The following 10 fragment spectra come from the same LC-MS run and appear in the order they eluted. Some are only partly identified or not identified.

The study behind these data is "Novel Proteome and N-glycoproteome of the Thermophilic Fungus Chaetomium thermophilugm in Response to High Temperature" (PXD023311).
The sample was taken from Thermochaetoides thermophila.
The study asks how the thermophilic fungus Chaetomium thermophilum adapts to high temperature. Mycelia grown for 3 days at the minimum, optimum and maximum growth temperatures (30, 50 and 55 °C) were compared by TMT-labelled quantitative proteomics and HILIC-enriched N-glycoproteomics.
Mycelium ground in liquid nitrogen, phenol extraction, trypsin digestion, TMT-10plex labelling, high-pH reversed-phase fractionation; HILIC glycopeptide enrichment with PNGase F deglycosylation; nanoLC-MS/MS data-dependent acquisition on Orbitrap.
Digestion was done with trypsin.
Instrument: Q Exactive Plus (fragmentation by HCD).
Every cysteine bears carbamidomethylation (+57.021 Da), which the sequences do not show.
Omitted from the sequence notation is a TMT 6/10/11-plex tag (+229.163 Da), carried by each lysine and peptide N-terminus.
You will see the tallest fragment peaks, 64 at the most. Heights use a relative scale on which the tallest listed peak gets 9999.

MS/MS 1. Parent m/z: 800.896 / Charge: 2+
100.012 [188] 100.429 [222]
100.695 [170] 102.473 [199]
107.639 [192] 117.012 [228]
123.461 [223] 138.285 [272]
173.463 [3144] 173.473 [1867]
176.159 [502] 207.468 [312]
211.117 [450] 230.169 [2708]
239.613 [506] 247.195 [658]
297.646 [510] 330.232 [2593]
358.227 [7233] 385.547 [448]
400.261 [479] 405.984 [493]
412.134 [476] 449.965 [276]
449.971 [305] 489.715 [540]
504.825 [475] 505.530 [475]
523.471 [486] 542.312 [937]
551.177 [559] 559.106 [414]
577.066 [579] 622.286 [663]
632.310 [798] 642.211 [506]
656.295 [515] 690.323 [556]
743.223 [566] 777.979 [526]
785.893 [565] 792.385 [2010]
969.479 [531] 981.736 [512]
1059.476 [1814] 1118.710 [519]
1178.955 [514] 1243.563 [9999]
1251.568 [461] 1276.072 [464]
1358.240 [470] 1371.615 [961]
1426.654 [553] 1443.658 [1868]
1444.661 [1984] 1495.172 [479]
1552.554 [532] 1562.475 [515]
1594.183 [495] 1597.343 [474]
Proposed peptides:
1) QPSPSNEGQAGSGR (prob. 90%)
Taxon: Chaetomium thermophilum
Neutral mass: 1599.777 Da
Order not shown by the fragments: P2-S3, P4-E7, G8-R14
Fragment ions: 230.169 intact tag; 330.232 a1; 358.227 b1; 542.312 b3; 622.286 y13++; 632.310 y7; 792.385 p-NH3++; 969.479 b7; 1059.476 y11; 1243.563 y13

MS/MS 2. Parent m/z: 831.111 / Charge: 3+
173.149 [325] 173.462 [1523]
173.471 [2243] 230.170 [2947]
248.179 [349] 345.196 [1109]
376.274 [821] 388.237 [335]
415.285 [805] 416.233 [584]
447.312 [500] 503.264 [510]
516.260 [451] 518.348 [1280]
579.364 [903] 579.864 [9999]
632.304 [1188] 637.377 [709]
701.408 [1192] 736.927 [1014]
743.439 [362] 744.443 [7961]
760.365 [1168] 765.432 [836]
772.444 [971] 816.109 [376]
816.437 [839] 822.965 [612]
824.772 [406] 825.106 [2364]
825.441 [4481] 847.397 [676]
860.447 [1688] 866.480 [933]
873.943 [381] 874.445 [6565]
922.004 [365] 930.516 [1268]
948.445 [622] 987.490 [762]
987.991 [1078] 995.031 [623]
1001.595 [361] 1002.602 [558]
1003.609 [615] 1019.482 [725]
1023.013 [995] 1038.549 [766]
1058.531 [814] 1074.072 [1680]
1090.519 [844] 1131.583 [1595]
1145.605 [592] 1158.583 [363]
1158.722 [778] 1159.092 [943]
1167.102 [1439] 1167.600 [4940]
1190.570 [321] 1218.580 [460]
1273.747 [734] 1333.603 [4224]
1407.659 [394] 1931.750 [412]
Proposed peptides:
1) DASEQSTAAQDGKPEAAK (prob. 99%)
Taxon: Chaetomium thermophilum
Neutral mass: 2490.311 Da
Order not shown by the fragments: G12-K13, P14-E15
Fragment ions: 230.170 intact tag; 345.196 b1; 376.274 y1; 388.237 a2; 415.285 internal-GK; 416.233 b2; 447.312 y2; 503.264 b3; 518.348 y3; 579.864 y7++; 632.304 b4; 637.377 y8++; 701.408 y9++; 736.927 y10++; 744.443 y5; 760.365 b5; 772.444 y11++; 822.965 y12++; 825.106 p-H2O+++; 825.441 p-NH3+++; 847.397 b6; 866.480 y13++; 874.445 b13++; 922.004 y14-NH3++; 930.516 y14++; 948.445 b7; 987.490 b15++; 987.991 b15++ M+1; 995.031 y15++; 1019.482 b8; 1023.013 b16++; 1038.549 y16++; 1058.531 b17++; 1074.072 y17++; 1090.519 b9; 1158.722 y7; 1218.580 b10; 1273.747 y8; 1333.603 b11

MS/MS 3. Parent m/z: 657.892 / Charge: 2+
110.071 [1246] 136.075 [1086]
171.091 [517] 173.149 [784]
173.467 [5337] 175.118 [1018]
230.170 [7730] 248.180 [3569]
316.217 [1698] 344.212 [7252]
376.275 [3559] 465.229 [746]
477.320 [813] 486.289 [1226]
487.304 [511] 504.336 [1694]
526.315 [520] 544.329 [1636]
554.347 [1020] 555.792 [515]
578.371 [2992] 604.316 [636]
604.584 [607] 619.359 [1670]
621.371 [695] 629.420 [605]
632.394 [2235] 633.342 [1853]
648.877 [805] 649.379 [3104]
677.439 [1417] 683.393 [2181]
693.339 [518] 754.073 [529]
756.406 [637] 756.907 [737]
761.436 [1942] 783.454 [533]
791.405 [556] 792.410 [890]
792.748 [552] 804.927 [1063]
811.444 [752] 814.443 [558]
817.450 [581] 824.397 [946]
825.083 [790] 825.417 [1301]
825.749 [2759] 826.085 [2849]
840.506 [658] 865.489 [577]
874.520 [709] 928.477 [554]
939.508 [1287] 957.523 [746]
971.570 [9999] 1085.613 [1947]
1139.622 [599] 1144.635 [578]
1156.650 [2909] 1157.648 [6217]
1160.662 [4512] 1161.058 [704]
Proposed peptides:
1) NPLEQQK (prob. 99%)
Taxon: Chaetomium thermophilum
Neutral mass: 1313.769 Da
Order not shown by the fragments: none
Fragment ions: 230.170 intact tag; 316.217 a1; 344.212 b1; 376.275 y1; 486.289 y6++; 487.304 y2-NH3; 504.336 y2; 554.347 b3; 632.394 y3; 648.877 p-H2O++; 649.379 p-NH3++; 683.393 b4; 761.436 y4; 783.454 a5; 811.444 b5; 874.520 y5; 939.508 b6; 971.570 y6

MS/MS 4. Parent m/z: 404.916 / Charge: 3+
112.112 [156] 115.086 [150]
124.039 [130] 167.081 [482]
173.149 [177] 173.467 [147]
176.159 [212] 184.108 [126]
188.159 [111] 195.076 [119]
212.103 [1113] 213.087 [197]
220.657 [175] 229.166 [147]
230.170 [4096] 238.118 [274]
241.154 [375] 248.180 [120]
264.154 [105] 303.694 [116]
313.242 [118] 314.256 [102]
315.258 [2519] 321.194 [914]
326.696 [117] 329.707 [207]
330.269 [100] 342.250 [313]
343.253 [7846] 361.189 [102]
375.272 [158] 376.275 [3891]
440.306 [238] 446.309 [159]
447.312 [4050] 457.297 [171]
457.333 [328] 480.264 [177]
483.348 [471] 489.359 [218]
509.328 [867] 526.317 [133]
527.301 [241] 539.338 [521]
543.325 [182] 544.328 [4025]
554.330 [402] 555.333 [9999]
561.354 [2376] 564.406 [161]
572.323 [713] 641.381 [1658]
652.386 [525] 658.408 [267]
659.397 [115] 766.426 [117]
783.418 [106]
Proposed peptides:
1) IPDPNAK (prob. 99%)
Taxon: Chaetomium thermophilum
Neutral mass: 1211.726 Da
Order not shown by the fragments: none
Fragment ions: 184.108 internal-PN-CO; 212.103 internal-PN; 213.087 internal-PD; 230.170 intact tag; 315.258 a1; 321.194 y4-NH3++; 329.707 y4++; 343.253 b1; 376.275 y1; 440.306 b2; 447.312 y2; 544.328 y3-NH3; 555.333 b3; 561.354 y3; 641.381 y4-NH3; 652.386 b4; 658.408 y4; 766.426 b5

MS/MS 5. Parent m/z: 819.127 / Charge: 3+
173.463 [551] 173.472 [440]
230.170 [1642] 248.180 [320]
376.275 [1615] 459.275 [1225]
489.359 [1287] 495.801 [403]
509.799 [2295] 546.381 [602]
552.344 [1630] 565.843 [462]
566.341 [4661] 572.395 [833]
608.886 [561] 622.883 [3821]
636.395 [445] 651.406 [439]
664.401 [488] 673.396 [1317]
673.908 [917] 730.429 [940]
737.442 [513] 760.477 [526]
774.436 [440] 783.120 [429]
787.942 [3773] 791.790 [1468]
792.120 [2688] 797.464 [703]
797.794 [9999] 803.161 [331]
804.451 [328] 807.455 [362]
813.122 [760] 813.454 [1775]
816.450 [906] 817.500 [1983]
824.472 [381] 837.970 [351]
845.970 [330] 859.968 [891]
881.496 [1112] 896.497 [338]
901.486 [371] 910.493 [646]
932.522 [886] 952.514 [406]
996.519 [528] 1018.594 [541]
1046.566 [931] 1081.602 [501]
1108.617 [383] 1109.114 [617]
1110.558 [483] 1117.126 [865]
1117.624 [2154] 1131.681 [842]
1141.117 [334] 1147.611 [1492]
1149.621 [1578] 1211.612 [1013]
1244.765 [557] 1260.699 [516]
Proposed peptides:
1) SGKGETIITNDGSTM[+15.9949]LK (prob. 99%)
Taxon: Chaetomium thermophilum
Neutral mass: 2454.359 Da
Order not shown by the fragments: S1-E5
Fragment ions: 230.170 intact tag; 376.275 y1; 459.275 b5++; 489.359 y2; 509.799 b6++; 566.341 b7++; 572.395 y3-CH4SO; 622.883 b8++; 636.395 y3; 664.401 b9-H2O++; 730.429 b10++; 737.442 y4; 760.477 y5-CH4SO; 787.942 b11++; 797.794 p-CH4SO+++; 807.455 y5-NH3; 813.122 p-H2O+++; 813.454 p-NH3+++; 816.450 b12++; 817.500 y6-CH4SO; 824.472 y5; 859.968 b13++; 881.496 y6; 901.486 b14-H2O++; 910.493 b14++; 932.522 y7-CH4SO; 996.519 y7; 1018.594 b6; 1046.566 y8-CH4SO; 1110.558 y8; 1131.681 b7; 1147.611 y9-CH4SO; 1211.612 y9; 1244.765 b8; 1260.699 y10-CH4SO

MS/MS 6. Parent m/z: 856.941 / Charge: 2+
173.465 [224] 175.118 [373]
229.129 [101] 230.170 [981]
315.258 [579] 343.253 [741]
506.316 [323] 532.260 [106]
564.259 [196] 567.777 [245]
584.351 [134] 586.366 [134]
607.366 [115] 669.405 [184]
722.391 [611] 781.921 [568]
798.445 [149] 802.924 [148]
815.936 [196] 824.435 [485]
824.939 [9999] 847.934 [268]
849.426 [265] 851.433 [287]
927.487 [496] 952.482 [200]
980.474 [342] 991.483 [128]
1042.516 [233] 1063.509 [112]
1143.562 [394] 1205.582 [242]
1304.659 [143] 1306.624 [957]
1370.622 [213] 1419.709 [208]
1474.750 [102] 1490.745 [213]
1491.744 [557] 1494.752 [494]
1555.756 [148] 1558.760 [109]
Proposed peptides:
1) IYTDEEM[+15.9949]AAVVAR (prob. 99%)
Taxon: Chaetomium thermophilum
Neutral mass: 1711.867 Da
Order not shown by the fragments: A8-A12
Fragment ions: 175.118 y1; 229.129 y2-NH3; 230.170 intact tag; 315.258 a1; 343.253 b1; 506.316 b2; 586.366 y6; 607.366 b3; 669.405 y7-CH4SO; 722.391 b4; 798.445 y8-CH4SO; 824.939 p-CH4SO++; 847.934 p-H2O++; 851.433 b5; 927.487 y9-CH4SO; 952.482 a6; 980.474 b6; 991.483 y9; 1042.516 y10-CH4SO; 1063.509 b7-CH4SO; 1143.562 y11-CH4SO; 1205.582 b9-CH4SO; 1304.659 b10-CH4SO; 1306.624 y12-CH4SO; 1370.622 y12; 1474.750 b12-CH4SO

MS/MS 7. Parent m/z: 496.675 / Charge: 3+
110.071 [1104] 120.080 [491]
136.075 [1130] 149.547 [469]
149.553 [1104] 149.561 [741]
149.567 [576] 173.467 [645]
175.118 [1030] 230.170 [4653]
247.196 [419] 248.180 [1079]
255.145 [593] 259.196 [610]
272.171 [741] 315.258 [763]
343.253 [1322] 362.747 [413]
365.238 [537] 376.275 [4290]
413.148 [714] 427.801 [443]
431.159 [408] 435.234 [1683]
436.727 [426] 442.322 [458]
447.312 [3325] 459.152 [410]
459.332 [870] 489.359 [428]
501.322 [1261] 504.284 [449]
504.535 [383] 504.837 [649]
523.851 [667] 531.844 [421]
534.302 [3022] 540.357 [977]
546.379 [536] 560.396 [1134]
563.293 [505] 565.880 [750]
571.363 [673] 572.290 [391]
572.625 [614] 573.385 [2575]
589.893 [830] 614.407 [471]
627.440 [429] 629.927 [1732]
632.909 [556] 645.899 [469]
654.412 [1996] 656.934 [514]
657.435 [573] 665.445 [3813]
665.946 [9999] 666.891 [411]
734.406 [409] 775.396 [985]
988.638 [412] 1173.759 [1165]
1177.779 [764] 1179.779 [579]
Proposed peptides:
1) LVEKALK (prob. 60%)
2) LLDKIAK (prob. 25%)
Neutral mass: 1487.003 Da
Fragment ions for the leading candidate: 230.170 intact tag; 315.258 a1; 343.253 b1; 376.275 y1; 442.322 b2; 459.332 y4++; 489.359 y2; 523.851 y5++; 560.396 y3; 571.363 b3; 573.385 y6++

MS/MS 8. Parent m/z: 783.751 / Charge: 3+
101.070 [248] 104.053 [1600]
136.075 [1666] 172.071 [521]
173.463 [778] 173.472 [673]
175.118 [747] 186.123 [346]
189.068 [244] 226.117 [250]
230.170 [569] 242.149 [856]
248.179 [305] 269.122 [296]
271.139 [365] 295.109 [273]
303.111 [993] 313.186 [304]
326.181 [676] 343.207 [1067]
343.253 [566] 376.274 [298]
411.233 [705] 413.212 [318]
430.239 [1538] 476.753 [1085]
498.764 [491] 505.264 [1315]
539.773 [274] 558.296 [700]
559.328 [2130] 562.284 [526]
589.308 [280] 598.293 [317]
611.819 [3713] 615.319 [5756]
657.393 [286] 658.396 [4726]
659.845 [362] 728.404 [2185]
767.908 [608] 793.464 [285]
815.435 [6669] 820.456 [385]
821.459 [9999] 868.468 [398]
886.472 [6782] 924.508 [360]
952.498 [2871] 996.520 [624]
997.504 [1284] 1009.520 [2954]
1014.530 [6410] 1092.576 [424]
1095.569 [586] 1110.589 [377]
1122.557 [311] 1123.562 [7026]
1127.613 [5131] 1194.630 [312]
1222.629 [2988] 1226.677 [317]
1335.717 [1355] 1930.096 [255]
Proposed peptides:
1) ITDVYMGNVLQASIGQSPAR (prob. 99%)
Taxon: Chaetomium thermophilum
Neutral mass: 2348.231 Da
Order not shown by the fragments: T2-D3, P18-A19
Fragment ions: 101.070 imm(Q); 104.053 imm(M); 136.075 imm(Y); 172.071 internal-GN; 175.118 y1; 189.068 internal-MG; 230.170 intact tag; 242.149 internal-LQ; 271.139 y5-NH3++; 295.109 internal-YM; 303.111 internal-MGN; 313.186 internal-LQA; 326.181 y3-NH3; 343.207 y3; 343.253 b1; 413.212 y4-NH3; 430.239 y4; 498.764 y10-H2O++; 558.296 y5; 559.328 b3; 598.293 y6-NH3; 615.319 y6; 658.396 b4; 728.404 y7; 793.464 a5; 815.435 y8; 821.459 b5; 868.468 y9-H2O; 886.472 y9; 924.508 a6; 952.498 b6; 996.520 y10-H2O; 997.504 y10-NH3; 1009.520 b7; 1014.530 y10; 1095.569 a8; 1110.589 y11-NH3; 1123.562 b8; 1127.613 y11; 1194.630 a9; 1222.629 b9; 1226.677 y12; 1335.717 b10

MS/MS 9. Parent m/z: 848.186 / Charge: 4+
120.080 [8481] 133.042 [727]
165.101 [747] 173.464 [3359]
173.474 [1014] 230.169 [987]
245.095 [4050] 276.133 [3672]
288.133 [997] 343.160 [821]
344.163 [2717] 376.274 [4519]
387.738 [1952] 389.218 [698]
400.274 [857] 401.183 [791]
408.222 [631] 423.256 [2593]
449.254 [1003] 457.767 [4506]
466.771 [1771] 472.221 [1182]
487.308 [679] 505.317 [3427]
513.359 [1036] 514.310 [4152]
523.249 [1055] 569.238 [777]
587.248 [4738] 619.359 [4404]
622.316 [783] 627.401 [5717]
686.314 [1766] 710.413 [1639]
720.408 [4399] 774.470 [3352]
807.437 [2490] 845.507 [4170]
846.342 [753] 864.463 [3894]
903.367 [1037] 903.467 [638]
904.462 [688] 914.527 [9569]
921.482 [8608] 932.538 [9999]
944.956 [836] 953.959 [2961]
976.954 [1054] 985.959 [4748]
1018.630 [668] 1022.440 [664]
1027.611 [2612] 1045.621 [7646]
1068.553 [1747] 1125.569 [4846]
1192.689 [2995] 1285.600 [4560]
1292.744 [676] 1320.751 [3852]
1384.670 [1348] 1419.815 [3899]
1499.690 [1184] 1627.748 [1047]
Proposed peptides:
1) GILNFASIFQVPM[+15.9949]VGADVCGFGGSTNEK (prob. 99%)
Taxon: Chaetomium thermophilum
Neutral mass: 3388.715 Da
Order not shown by the fragments: G1-I2, P12-V14, G15-A16
Fragment ions: 120.080 imm(F); 133.042 imm(C(cam)); 230.169 intact tag; 245.095 internal-PM[+15.9949]; 276.133 internal-FQ; 343.160 internal-VGAD; 344.163 internal-VPM[+15.9949]; 376.274 y1; 389.218 internal-IFQ; 400.274 b2; 401.183 internal-PM[+15.9949]VG; 472.221 internal-QVPM[+15.9949]; 487.308 y2-H2O; 505.317 y2; 513.359 b3; 587.248 internal-PM[+15.9949]VGAD; 619.359 y3; 627.401 b4; 720.408 y4; 774.470 b5; 807.437 y5; 845.507 b6; 864.463 y6; 903.467 y7-H2O; 904.462 y7-NH3; 914.527 b7-H2O; 921.482 y7; 932.538 b7; 953.959 y17-CH4SO++; 976.954 y17-H2O++; 985.959 y17++; 1027.611 b8-H2O; 1045.621 b8; 1068.553 y8; 1125.569 y9; 1192.689 b9; 1285.600 y10; 1292.744 a10; 1320.751 b10; 1384.670 y11; 1419.815 b11; 1499.690 y12; 1627.748 y14

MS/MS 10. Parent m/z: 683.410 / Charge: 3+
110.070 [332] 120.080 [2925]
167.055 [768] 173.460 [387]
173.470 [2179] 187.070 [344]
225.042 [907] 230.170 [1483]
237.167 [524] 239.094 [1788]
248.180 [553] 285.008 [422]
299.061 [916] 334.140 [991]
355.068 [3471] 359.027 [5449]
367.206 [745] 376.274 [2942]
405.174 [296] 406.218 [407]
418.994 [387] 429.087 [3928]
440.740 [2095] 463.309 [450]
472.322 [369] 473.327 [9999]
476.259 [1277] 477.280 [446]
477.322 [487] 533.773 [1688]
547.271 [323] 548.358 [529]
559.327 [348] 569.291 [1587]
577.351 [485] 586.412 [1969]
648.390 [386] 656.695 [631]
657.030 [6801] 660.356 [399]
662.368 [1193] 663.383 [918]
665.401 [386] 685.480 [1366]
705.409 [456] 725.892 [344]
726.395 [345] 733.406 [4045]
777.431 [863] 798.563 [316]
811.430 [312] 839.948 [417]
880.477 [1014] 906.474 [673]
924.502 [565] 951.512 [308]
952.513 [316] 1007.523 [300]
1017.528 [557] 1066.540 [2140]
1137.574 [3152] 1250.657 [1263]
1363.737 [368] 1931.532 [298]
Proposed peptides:
1) FGVEAFADALLVIPK (prob. 99%)
Taxon: Chaetomium thermophilum
Neutral mass: 2047.208 Da
Order not shown by the fragments: F1-E4
Fragment ions: 120.080 imm(F); 230.170 intact tag; 237.167 y2++; 334.140 internal-FAD; 376.274 y1; 405.174 internal-AFAD; 473.327 y2; 586.412 y3; 662.368 b4; 685.480 y4; 705.409 a5; 733.406 b5; 798.563 y5; 880.477 b6; 951.512 b7; 952.513 b7 M+1; 1066.540 b8; 1137.574 b9; 1250.657 b10; 1363.737 b11